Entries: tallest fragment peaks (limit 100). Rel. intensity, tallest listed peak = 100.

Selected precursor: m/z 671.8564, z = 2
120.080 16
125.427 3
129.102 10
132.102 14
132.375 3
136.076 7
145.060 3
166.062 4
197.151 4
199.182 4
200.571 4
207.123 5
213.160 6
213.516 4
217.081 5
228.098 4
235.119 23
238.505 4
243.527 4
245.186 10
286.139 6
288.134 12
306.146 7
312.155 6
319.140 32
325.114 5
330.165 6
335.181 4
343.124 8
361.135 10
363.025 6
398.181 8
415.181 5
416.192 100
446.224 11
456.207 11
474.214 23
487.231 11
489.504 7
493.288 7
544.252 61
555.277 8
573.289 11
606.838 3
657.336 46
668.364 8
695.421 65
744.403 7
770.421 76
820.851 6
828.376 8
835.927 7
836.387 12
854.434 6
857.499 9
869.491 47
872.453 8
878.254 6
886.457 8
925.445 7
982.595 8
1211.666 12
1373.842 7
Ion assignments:
319.140  y2 +HY
416.192  y3 +P
487.231  y4 +A
544.252  y5 +G
657.336  y6 +I
770.421  y7 +L
869.491  y8 +V
145.060  b2 +GS
361.135  b4 +TD
474.214  b5 +L
573.289  b6 +V
398.181  y3-H2O
228.098  b3-H2O
343.124  b4-H2O
456.207  b5-H2O
555.277  b6-H2O
668.364  b7-H2O
446.224  a5
207.123  internal PH-CO
213.160  internal LV
217.081  internal TD
235.119  internal PH
312.155  internal TDL-H2O
330.165  internal TDL
136.076  immonium Y
Proposed peptides:
#1 GSTDLVLIGAPHY (confident)
Modified residues: none | Chemical formula: C61H95N15O19 | Precursor error: +4.0 ppm | Explained intensity: 63% | Cleavages seen: 9 of 12 | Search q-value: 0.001 | Neutral mass: 1341.698 Da

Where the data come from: Sample origin: Homo sapiens. No protease was added before measurement. Source instrument: Q Exactive.